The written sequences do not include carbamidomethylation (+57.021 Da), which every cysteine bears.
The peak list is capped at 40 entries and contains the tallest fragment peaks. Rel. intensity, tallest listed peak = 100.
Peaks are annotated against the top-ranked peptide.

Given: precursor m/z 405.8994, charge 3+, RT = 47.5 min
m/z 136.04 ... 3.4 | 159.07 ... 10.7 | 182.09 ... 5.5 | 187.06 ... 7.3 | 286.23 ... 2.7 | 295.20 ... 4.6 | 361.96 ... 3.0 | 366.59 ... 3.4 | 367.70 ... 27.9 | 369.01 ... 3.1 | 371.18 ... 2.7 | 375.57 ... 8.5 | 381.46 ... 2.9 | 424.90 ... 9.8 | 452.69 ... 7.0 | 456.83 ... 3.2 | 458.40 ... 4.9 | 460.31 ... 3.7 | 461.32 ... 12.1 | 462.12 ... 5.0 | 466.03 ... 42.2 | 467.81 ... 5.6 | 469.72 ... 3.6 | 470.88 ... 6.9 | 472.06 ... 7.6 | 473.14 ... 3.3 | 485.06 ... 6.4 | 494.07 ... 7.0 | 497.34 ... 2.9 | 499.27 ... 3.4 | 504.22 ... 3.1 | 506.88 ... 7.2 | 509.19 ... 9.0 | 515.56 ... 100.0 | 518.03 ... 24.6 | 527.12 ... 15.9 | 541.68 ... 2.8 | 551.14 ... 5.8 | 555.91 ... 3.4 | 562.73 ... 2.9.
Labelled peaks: 182.09: y1 +Y, 295.20: y2 +L, 466.03: y7++, 515.56: y8++ +V, 367.70: y9+++ +A, 187.06: b2 +DA, 286.23: b3 +V, 461.32: b8++, 518.03: b9++ +L, 159.07: a2, 509.19: b9-H2O++ or b9-NH3++, 136.04: imm. Y
Likeliest peptide: DAVLRKTHLY (99%)
Modified residues: none
Calculated monoisotopic mass: 1214.6772 Da
Precursor mass error: -0.6 ppm
Matched intensity: 63%
Protein's organism: Schizosaccharomyces pombe
Measured neutral mass: 1214.676 Da
Order not shown by the fragments: L4-H8

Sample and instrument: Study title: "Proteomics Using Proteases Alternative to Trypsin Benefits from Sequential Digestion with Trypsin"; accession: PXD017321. Species of origin: Schizosaccharomyces pombe OY26. Recorded for this sample: strain: oy26; material: whole cell lysate; extract: in-gel digest with AspN. Digestion of the proteins employed Asp-N. Acquisition details: instrument LTQ Orbitrap Elite, fragmentation CID. Fragment m/z values are accurate only to about 0.5.